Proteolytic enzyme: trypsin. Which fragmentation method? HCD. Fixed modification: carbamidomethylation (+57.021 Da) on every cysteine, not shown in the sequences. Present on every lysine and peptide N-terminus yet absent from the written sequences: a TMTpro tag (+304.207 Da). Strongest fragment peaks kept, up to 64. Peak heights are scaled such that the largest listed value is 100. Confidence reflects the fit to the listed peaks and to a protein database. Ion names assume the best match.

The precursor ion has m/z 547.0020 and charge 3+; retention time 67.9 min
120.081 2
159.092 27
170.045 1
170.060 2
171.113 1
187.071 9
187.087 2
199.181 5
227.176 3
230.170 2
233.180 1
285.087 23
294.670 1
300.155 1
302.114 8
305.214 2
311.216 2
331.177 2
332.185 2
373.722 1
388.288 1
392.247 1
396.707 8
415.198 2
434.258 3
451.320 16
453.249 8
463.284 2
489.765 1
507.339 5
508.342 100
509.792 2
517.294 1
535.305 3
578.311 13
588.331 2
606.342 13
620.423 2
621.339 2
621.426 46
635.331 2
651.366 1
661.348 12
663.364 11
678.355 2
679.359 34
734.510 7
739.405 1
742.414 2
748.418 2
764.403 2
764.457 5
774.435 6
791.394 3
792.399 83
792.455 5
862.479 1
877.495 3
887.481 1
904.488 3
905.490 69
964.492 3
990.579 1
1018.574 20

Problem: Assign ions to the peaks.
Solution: y1 +K = 451.320 | y2 +G = 508.342 | y3 +L = 621.426 | y3^2+ = 311.216 | y4 +L = 734.510 | b1 +E = 434.258 | b2 +T = 535.305 | b3 +A = 606.342 | b4 +G = 663.364 | b5 +E = 792.399 | b6 +L = 905.490 | b7 +L = 1018.574 | b2-18 = 517.294 | b3-18 = 588.331 | b6-18 = 887.481 | a6 = 877.495 | a7 = 990.579 | internal-LG = 171.113 | internal-GE = 187.071 | internal-LL-28 = 199.181 | internal-LL = 227.176 | internal-GEL = 300.155 | cleaved tag = 305.214

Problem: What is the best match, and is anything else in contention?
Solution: ETAGELLLGK
Confidence in the match: 99%